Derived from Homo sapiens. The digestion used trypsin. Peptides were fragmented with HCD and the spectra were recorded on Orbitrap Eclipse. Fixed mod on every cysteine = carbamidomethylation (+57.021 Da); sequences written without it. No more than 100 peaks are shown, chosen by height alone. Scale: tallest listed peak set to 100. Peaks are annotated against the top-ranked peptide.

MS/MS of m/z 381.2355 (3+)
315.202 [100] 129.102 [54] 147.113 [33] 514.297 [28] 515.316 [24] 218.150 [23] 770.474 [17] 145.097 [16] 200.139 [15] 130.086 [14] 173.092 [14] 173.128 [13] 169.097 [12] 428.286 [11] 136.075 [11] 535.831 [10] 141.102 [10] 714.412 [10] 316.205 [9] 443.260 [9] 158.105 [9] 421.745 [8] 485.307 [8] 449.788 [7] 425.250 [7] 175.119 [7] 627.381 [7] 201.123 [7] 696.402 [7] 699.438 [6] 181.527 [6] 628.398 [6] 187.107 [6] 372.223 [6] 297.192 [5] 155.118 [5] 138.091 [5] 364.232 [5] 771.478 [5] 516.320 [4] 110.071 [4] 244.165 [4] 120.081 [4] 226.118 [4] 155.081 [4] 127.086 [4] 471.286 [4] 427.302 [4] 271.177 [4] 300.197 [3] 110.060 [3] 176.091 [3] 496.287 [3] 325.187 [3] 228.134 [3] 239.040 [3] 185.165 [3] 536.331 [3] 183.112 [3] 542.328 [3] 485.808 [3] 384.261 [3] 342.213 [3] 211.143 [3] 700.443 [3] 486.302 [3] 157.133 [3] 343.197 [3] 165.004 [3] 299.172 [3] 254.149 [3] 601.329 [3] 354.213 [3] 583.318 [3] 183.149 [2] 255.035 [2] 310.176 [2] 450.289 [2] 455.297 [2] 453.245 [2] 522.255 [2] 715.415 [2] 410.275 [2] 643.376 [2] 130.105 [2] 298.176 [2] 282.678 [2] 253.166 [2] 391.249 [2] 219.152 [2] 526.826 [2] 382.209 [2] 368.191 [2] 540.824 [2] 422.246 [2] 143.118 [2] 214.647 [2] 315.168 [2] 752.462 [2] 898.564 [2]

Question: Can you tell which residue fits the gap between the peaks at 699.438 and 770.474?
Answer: Measured gap 71.036 versus residue mass 71.037: a match to alanine (A).

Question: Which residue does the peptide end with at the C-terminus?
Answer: Lysine, i.e. K.

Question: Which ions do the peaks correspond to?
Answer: [(147.113, "y1"), (218.150, "y2"), (315.202, "y3"), (158.105, "y3(2+)"), (428.286, "y4"), (214.647, "y4(2+)"), (515.316, "y5"), (628.398, "y6"), (699.438, "y7"), (770.474, "y8"), (898.564, "y9"), (449.788, "y9(2+)"), (300.197, "y9(3+)"), (485.307, "y10(2+)"), (535.831, "y11(2+)"), (173.092, "b2"), (372.223, "b4"), (443.260, "b5"), (514.297, "b6"), (627.381, "b7"), (714.412, "b8"), (129.102, "y1-H2O"), (130.086, "y1-NH3"), (200.139, "y2-H2O"), (201.123, "y2-NH3"), (297.192, "y3-H2O"), (298.176, "y3-NH3"), (410.275, "y4-H2O"), (752.462, "y8-H2O"), (526.826, "y11-H2O(2+)"), (155.081, "b2-H2O"), (226.118, "b3-H2O"), (354.213, "b4-H2O"), (425.250, "b5-H2O"), (496.287, "b6-H2O"), (696.402, "b8-H2O"), (145.097, "a2"), (486.302, "a6"), (141.102, "internal PA-CO"), (169.097, "internal PA"), (183.149, "internal LP-CO"), (211.143, "internal LP"), (271.177, "internal AKA"), (342.213, "internal AKAA"), (343.197, "internal AALS"), (384.261, "internal KAAL"), (130.105, "y1-H2O iso1"), (219.152, "y2 iso1"), (316.205, "y3 iso1"), (450.289, "y9(2+) iso1"), (485.808, "y10(2+) iso1"), (516.320, "y5 iso1"), (536.331, "y11(2+) iso1"), (700.443, "y7 iso1"), (715.415, "b8 iso1"), (771.478, "y8 iso1")]

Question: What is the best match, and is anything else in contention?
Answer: ATAKAALSLPAK (almost certain)